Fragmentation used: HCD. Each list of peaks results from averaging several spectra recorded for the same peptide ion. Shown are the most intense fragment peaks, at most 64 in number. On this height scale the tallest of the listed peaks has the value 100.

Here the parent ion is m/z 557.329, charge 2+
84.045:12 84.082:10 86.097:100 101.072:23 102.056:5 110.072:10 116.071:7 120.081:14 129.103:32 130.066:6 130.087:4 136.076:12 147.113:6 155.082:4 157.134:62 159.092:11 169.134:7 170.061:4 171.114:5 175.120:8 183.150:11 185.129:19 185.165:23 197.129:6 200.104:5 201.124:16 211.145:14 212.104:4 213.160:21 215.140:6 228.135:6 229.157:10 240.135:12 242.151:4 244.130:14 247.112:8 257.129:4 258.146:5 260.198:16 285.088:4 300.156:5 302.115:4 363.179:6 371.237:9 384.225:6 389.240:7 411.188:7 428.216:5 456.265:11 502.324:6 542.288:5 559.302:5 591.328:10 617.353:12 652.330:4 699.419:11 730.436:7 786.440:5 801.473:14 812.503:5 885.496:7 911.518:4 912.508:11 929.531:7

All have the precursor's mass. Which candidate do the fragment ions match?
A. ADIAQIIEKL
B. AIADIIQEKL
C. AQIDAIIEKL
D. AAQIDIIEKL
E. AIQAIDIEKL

AIQAIDIEKL (E).

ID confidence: 0.99
Assignments: E-H2O immonium = 84.045 | K-NH3 immonium = 84.082 | L/I immonium = 86.097 | Q immonium = 101.072 | E immonium = 102.056 | a_2 = 157.134 | b_2 = 185.129 | internal-QA = 200.104 | internal-EK-H2O = 240.135 | internal-IQ = 242.151 | internal-EK = 258.146 | y_2 = 260.198 | internal-AID = 300.156 | b_4 = 384.225 | y_3 = 389.240 | internal-QAID = 428.216 | y_8-H2O 2+ = 456.265 | y_4 = 502.324 | y_5 = 617.353 | y_6 = 730.436 | y_7 = 801.473 | y_8-H2O = 911.518 | y_8-NH3 = 912.508 | y_8 = 929.531